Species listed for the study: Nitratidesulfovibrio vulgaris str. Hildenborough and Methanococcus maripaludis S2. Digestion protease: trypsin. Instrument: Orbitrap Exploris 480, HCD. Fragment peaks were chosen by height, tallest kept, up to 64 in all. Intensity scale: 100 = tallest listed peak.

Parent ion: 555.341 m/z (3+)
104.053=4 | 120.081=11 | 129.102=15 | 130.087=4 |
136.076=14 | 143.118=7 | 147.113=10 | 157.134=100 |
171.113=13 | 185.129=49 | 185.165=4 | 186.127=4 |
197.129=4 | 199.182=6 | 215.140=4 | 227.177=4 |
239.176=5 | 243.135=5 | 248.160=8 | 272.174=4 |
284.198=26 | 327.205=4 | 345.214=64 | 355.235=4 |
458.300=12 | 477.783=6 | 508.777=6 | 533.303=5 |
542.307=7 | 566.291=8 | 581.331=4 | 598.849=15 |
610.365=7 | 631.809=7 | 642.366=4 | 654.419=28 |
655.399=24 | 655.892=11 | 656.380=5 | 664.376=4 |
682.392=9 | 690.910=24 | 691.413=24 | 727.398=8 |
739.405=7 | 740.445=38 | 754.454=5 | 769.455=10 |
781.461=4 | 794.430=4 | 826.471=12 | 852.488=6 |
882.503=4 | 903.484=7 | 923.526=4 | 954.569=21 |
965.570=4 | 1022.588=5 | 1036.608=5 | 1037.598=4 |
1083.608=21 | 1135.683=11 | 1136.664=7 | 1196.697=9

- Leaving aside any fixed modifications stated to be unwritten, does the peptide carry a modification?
  No, none to report.

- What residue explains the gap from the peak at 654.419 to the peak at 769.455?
  Taking the difference yields 115.036, in agreement with aspartate (D), residue mass 115.027.

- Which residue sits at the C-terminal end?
  Lysine (K)

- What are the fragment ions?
  147.113 (y1 +K); 248.160 (y2 +T); 345.214 (y3 +P); 458.300 (y4 +L); 654.419 (y6 +PV); 769.455 (y7 +D); 954.569 (y9 +GK); 477.783 (y9^2); 1083.608 (y10 +E); 542.307 (y10^2); 1196.697 (y11 +L); 598.849 (y11^2); 690.910 (y13^2 +AL); 740.445 (y14^2 +V); 185.129 (b2 +AI); 284.198 (b3 +V); 355.235 (b4 +A); 129.102 (y1-H2O); 130.087 (y1-NH3); 327.205 (y3-H2O); 533.303 (y10-H2O^2); 682.392 (y13-NH3^2); 157.134 (a2); 143.118 (int. VA-CO); 171.113 (int. VA); 197.129 (int. PV); 199.182 (int. LL-CO); 215.140 (int. LE-CO); 227.177 (int. LL); 243.135 (int. LE); 691.413 (y13^2 isotope)

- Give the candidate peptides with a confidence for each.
  AIVALLEGKDPVLPTK
Confidence: 99%
Could also be: none in contention

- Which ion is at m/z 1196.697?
  m/z 1196.697 is labelled y11, which refers to the last 11 residues (LEGKDPVLPTK), charge 1+.